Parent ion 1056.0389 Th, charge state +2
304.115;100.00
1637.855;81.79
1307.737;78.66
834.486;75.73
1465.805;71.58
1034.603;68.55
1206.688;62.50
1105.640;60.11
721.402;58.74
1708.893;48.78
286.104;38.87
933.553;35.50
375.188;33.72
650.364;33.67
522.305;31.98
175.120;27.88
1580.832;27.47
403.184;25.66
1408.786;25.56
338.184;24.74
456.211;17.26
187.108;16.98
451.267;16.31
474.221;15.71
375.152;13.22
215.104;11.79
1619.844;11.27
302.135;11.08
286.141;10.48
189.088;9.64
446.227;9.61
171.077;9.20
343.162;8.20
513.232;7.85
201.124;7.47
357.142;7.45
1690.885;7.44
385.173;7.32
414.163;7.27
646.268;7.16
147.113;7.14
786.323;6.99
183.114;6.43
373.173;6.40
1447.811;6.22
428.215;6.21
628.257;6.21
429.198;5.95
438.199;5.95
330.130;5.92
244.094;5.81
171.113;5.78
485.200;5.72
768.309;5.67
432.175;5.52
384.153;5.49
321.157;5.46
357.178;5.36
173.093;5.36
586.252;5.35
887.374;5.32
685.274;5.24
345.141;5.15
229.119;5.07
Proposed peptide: TSDVAGDGTTTATVLAQAIYR, 70%; alternatively TSDVAGDGTTTATVLAQALYR, 25%
These differ only by I and L, which have the same mass.
Precursor neutral mass: 2110.063 Da
Peaks accounted for (top candidate): 175.120 y1 | 338.184 y2 | 451.267 y3 | 522.305 y4 | 650.364 y5 | 721.402 y6 | 834.486 y7 | 933.553 y8 | 1034.603 y9 | 1105.640 y10 | 1206.688 y11 | 1307.737 y12 | 1408.786 y13 | 1465.805 y14 | 1580.832 y15 | 1637.855 y16 | 1708.893 y17 | 189.088 b2 | 304.115 b3 | 403.184 b4 | 474.221 b5 | 646.268 b7 | 321.157 y2-NH3 | 1619.844 y16-H2O | 1690.885 y17-H2O | 171.077 b2-H2O | 286.104 b3-H2O | 385.173 b4-H2O | 456.211 b5-H2O | 513.232 b6-H2O | 628.257 b7-H2O | 685.274 b8-H2O | 786.323 b9-H2O | 887.374 b10-H2O | 375.188 a4 | 446.227 a5 | 171.113 int VA | 173.093 int TA | 183.114 int TV-H2O | 187.108 int DV-CO | 201.124 int TV | 215.104 int DV | 244.094 int AGD | 286.141 int DVA | 302.135 int SDV | 343.162 int DVAG | 373.173 int SDVA | 375.152 int DGTT

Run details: The digest was prepared with trypsin. Fragment spectra were generated by HCD and measured on Q Exactive HF.